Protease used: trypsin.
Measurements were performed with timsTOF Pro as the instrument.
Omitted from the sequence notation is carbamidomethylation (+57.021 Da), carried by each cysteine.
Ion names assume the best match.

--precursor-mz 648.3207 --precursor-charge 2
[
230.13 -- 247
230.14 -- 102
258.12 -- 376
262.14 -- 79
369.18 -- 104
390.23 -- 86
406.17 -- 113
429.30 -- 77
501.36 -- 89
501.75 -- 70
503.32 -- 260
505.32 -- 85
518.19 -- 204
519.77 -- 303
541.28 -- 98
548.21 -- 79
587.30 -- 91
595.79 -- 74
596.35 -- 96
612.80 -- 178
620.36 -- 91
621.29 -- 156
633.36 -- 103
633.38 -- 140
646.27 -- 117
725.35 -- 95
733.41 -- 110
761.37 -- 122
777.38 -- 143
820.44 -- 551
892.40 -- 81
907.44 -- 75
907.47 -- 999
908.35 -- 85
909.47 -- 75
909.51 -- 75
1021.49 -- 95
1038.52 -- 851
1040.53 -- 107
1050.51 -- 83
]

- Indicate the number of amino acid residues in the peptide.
  The peptide is 11 residues long.

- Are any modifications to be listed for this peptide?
  Modifications to report: none.

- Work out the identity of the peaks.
  262.14,y(2)
390.23,y(3)
503.32,y(4)
733.41,y(6)
820.44,y(7)
907.47,y(8)
1038.52,y(9)
519.77,y(9)++
612.80,y(10)++
258.12,b(2)
1021.49,y(9)-NH3
646.27,b(6)-H2O
230.13,a(2)

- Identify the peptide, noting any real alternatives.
  AWMSSTEIKDK - very strong, 99%

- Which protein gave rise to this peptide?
  CCR4-NOT transcription complex subunit 3 (BJG266_LOCUS39240, A0A815MYF8, Adineta steineri), residues 64 to 74; the same sequence is also encoded elsewhere (other genes: 3).

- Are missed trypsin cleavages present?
  1 in total, after K9.

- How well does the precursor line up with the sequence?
  The error is +3.2 ppm, given a calculated m/z of 648.3186.